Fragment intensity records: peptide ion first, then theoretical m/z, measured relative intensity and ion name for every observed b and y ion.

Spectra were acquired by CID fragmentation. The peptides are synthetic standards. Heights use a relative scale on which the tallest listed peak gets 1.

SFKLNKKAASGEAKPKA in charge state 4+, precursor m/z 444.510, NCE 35
218.150, int 0.010 <y2>;
222.152, int 0.010 <y4^2>;
235.108, int 0.040 <b2>;
257.671, int 0.320 <y5^2>;
306.524, int 0.020 <b8^3>;
315.203, int 0.180 <y3>;
350.703, int 0.030 <y7^2>;
353.205, int 0.130 <y11^3>;
359.716, int 0.020 <b6^2>;
363.203, int 0.010 <b3>;
378.221, int 0.010 <b11^3>;
394.219, int 0.050 <y8^2>;
395.903, int 0.020 <y12^3>;
421.235, int 0.090 <b12^3>;
423.763, int 0.120 <b7^2>;
429.738, int 0.090 <y9^2>;
433.917, int 0.030 <y13^3>;
459.282, int 0.040 <b8^2>;
465.256, int 0.130 <y10^2>;
471.612, int 0.240 <y14^3>;
476.287, int 0.040 <b4>;
487.612, int 0.010 <b14^3>;
494.801, int 0.020 <b9^2>;
514.335, int 1.000 <y5>;
529.304, int 0.120 <y11^2>;
538.317, int 0.030 <b10^2>;
563.333, int 0.490 <y16^3>;
566.827, int 0.060 <b11^2>;
590.330, int 0.030 <b5>;
593.351, int 0.010 <y12^2>;
631.349, int 0.310 <b12^2>;
643.377, int 0.010 <y6>;
650.373, int 0.010 <y13^2>;
666.867, int 0.060 <b13^2>;
700.399, int 0.030 <y7>;
706.915, int 0.030 <y14^2>;
718.425, int 0.060 <b6>;
730.915, int 0.030 <b14^2>;
787.431, int 0.040 <y8>

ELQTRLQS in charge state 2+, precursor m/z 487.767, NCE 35
234.108, int 0.120 <y2>;
243.134, int 0.080 <b2>;
302.674, int 0.040 <y5^2>;
314.674, int 0.040 <b5^2>;
347.193, int 0.133 <y3>;
366.704, int 0.173 <y6^2>;
371.193, int 0.120 <b3>;
423.246, int 0.027 <y7^2>;
435.246, int 1.000 <b7^2>;
472.240, int 0.053 <b4>;
503.294, int 0.120 <y4>;
604.341, int 0.267 <y5>;
628.341, int 0.107 <b5>;
732.400, int 0.187 <y6>;
741.425, int 0.147 <b6>;
869.484, int 0.013 <b7>

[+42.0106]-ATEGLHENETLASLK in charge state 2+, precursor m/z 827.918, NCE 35
344.145, int 0.140 <b3>;
347.229, int 0.180 <y3>;
381.224, int 0.170 <y7^2>;
401.167, int 0.920 <b4>;
418.266, int 0.100 <y4>;
438.245, int 0.020 <y8^2>;
502.767, int 0.060 <y9^2>;
512.223, int 0.270 <b9^2>;
514.251, int 0.080 <b5>;
531.350, int 0.110 <y5>;
562.746, int 0.090 <b10^2>;
571.296, int 0.640 <y10^2>;
619.288, int 0.130 <b11^2>;
627.838, int 0.190 <y11^2>;
632.398, int 0.300 <y6>;
651.310, int 0.400 <b6>;
654.807, int 0.100 <b12^2>;
656.349, int 0.880 <y12^2>;
698.323, int 0.120 <b13^2>;
720.870, int 0.180 <y13^2>;
754.865, int 0.210 <b14^2>;
761.440, int 0.140 <y7>;
771.394, int 0.700 <y14^2>;
780.352, int 0.470 <b7>;
875.483, int 0.580 <y8>;
894.395, int 0.140 <b8>;
1004.526, int 0.900 <y9>;
1023.438, int 0.260 <b9>;
1124.485, int 0.310 <b10>;
1141.585, int 1.000 <y10>;
1237.570, int 0.130 <b11>;
1254.669, int 0.080 <y11>;
1308.607, int 0.210 <b12>;
1311.690, int 0.120 <y12>;
1395.639, int 0.140 <b13>;
1440.733, int 0.020 <y13>;
1508.723, int 0.110 <b14>

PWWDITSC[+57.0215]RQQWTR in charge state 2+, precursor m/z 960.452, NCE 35
284.139, int 0.040 <b2>;
462.246, int 0.030 <y3>;
470.219, int 0.020 <b3>;
585.246, int 0.120 <b4>;
590.305, int 0.040 <y4>;
611.791, int 0.020 <y9^2>;
668.333, int 1.000 <y10^2>;
698.330, int 0.030 <b5>;
718.363, int 0.090 <y5>;
725.846, int 0.050 <y11^2>;
729.833, int 0.020 <b11^2>;
799.377, int 0.020 <b6>;
818.886, int 0.050 <y12^2>;
822.872, int 0.020 <b12^2>;
873.396, int 0.020 <b13^2>;
874.464, int 0.040 <y6>;
886.409, int 0.020 <b7>;
911.926, int 0.080 <y13^2>;
1034.495, int 0.010 <y7>;
1121.527, int 0.010 <y8>;
1202.541, int 0.060 <b9>;
1222.575, int 0.020 <y9>;
1330.600, int 0.040 <b10>;
1335.659, int 0.030 <y10>;
1458.658, int 0.040 <b11>;
1644.738, int 0.020 <b12>;
1745.785, int 0.050 <b13>

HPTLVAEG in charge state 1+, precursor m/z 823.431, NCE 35
235.119, int 0.170 <b2>;
276.119, int 0.030 <y3>;
375.187, int 0.140 <y4>;
449.251, int 0.020 <b4>;
488.271, int 0.040 <y5>;
548.319, int 0.590 <b5>;
589.319, int 0.470 <y6>;
619.356, int 0.470 <b6>;
686.372, int 0.710 <y7>;
748.399, int 1.000 <b7>

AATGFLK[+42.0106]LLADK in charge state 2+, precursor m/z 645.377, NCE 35
244.129, int 0.070 <b3>;
262.140, int 0.310 <y2>;
301.151, int 0.030 <b4>;
333.177, int 0.920 <y3>;
446.261, int 0.430 <y4>;
448.219, int 0.100 <b5>;
479.292, int 0.010 <b9^2>;
495.305, int 0.070 <y8^2>;
514.811, int 0.100 <b10^2>;
523.816, int 0.130 <y9^2>;
559.345, int 0.340 <y5>;
561.303, int 0.200 <b6>;
572.324, int 0.040 <b11^2>;
574.340, int 0.930 <y10^2>;
609.858, int 0.040 <y11^2>;
729.451, int 0.350 <y6>;
731.409, int 0.190 <b7>;
842.535, int 0.320 <y7>;
844.493, int 0.310 <b8>;
957.577, int 1.000 <b9>;
989.603, int 0.170 <y8>;
1028.614, int 0.440 <b10>;
1046.625, int 0.250 <y9>;
1143.641, int 0.190 <b11>;
1147.672, int 0.070 <y10>

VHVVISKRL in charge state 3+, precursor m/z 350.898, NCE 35
237.135, int 0.260 <b2>;
252.169, int 0.060 <y4^2>;
288.203, int 0.020 <y2>;
308.711, int 0.090 <y5^2>;
318.197, int 1.000 <b6^2>;
336.203, int 0.070 <b3>;
358.245, int 0.060 <y6^2>;
407.779, int 0.960 <y7^2>;
416.298, int 0.050 <y3>;
435.271, int 0.110 <b4>;
476.309, int 0.710 <y8^2>;
503.330, int 0.180 <y4>;
548.355, int 0.020 <b5>;
616.414, int 0.100 <y5>;
715.482, int 0.040 <y6>

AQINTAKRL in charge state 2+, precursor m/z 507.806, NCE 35
200.103, int 0.720 <b2>;
288.203, int 0.207 <y2>;
294.695, int 0.049 <y5^2>;
313.187, int 0.146 <b3>;
351.716, int 0.073 <y6^2>;
408.259, int 0.927 <y7^2>;
416.298, int 0.207 <y3>;
427.230, int 0.073 <b4>;
442.259, int 0.488 <b8^2>;
472.288, int 0.183 <y8^2>;
487.335, int 0.293 <y4>;
528.278, int 0.049 <b5>;
588.383, int 0.354 <y5>;
599.315, int 0.049 <b6>;
702.426, int 1.000 <y6>;
815.510, int 0.927 <y7>

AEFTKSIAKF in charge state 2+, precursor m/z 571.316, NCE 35
166.086, int 0.127 <y1>;
201.087, int 0.286 <b2>;
283.171, int 0.048 <y5^2>;
294.181, int 0.206 <y2>;
332.669, int 0.032 <b6^2>;
347.218, int 0.032 <y6^2>;
348.155, int 0.095 <b3>;
365.218, int 0.159 <y3>;
389.211, int 0.063 <b7^2>;
397.742, int 0.063 <y7^2>;
424.729, int 0.048 <b8^2>;
449.203, int 0.175 <b4>;
471.276, int 1.000 <y8^2>;
478.302, int 0.143 <y4>;
488.777, int 0.508 <b9^2>;
535.798, int 0.428 <y9^2>;
565.334, int 0.143 <y5>;
577.298, int 0.095 <b5>;
664.330, int 0.317 <b6>;
693.429, int 0.381 <y6>;
777.414, int 0.460 <b7>;
794.477, int 0.413 <y7>;
848.451, int 0.968 <b8>;
941.545, int 0.524 <y8>;
976.546, int 0.175 <b9>

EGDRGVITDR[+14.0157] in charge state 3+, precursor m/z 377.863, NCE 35
189.135, int 0.020 <y1>;
203.108, int 0.140 <y3^2>;
259.650, int 0.760 <y4^2>;
304.162, int 0.120 <y2>;
307.648, int 0.030 <b6^2>;
337.695, int 0.010 <y6^2>;
364.190, int 0.030 <b7^2>;
405.209, int 1.000 <y3>;
518.293, int 0.860 <y4>;
614.289, int 0.010 <b6>